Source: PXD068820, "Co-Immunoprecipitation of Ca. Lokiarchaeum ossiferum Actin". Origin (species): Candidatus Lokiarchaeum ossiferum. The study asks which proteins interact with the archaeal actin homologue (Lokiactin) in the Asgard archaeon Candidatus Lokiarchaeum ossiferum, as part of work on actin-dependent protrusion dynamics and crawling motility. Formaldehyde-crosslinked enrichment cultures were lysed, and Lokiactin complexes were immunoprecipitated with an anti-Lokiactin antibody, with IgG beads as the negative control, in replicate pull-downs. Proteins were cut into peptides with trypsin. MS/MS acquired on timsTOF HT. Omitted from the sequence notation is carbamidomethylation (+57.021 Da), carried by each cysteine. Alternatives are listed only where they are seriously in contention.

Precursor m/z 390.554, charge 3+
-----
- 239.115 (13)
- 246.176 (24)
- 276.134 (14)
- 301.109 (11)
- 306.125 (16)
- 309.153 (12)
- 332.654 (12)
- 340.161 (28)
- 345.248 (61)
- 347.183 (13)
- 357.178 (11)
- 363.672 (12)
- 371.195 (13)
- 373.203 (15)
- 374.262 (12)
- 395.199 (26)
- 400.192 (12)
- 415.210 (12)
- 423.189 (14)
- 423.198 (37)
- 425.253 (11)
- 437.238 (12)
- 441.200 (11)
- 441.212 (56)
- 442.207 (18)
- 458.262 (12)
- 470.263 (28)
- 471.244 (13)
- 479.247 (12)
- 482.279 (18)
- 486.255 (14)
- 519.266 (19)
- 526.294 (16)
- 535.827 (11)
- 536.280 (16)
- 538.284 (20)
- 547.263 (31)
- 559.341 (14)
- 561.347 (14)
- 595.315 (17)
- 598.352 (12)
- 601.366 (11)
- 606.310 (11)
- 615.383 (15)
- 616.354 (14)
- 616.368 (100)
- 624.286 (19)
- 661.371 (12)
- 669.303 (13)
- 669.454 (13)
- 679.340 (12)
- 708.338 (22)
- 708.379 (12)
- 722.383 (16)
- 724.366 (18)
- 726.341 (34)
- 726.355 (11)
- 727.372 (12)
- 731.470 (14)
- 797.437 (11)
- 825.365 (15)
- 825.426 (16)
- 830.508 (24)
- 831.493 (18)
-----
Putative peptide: TTHTIGDVVVK
Probability: 99%
Alternatives: -
PTMs: none | Calculated mass: 1168.6452 Da | Matched intensity: 39% | From protein: 50S ribosomal protein L6 (NEF87_003552, A0ABY6HUS0) | Residues: 126-136 | Protein's organism: Candidatus Lokiarchaeum
Marked peaks: b3+ 340.16; y3+ 345.25; b7++ 363.67; internal GDVV 371.20; b4-H2O+ 423.20; b4+ 441.21; y10-NH3++ 526.29; b5-H2O+ 536.28; y5+ 559.34; y6-H2O+ 598.35; y6+ 616.37; b7-H2O+ 708.34; b7+ 726.34; b8+ 825.43; y8+ 830.51